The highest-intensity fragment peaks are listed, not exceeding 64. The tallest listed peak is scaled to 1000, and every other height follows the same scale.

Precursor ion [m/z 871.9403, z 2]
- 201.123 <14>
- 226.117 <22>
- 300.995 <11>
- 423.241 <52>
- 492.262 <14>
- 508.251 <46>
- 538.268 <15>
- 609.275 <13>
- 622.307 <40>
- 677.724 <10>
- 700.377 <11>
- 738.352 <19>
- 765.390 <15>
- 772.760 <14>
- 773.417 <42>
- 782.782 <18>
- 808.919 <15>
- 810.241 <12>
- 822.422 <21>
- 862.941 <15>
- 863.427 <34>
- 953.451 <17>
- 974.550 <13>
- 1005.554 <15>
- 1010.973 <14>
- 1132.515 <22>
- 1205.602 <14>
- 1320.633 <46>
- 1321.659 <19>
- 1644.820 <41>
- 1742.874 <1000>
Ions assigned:
- p, 1742.874
- y3, 423.241
- y8^2+, 508.251
- b12, 1320.633
- y10^2+, 622.307
- p-NH3^2+, 863.427
- y6, 738.352
- p-H2O^2+, 862.941
- y4, 538.268
- b2, 201.123
- b11, 1205.602
Putative IDs:
1) SLALDIDR(+6)DAEDQNR(+6) (85%)
2) none of these (15%)
PTMs: a heavy SILAC label on R8 and a heavy SILAC label on R15
Error: +1.5 ppm
Neutral mass: 1741.866 Da

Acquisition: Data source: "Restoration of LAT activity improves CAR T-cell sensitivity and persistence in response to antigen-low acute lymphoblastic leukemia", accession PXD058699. Derived from Homo sapiens. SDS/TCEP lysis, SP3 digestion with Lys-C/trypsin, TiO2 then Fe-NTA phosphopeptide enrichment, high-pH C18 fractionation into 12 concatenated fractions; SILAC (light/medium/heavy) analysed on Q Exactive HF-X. The protein sample was treated with trypsin for digestion. Recorded on Q Exactive HF-X. Fragment peaks have been charge-reduced to 1+ wherever their charge could be determined.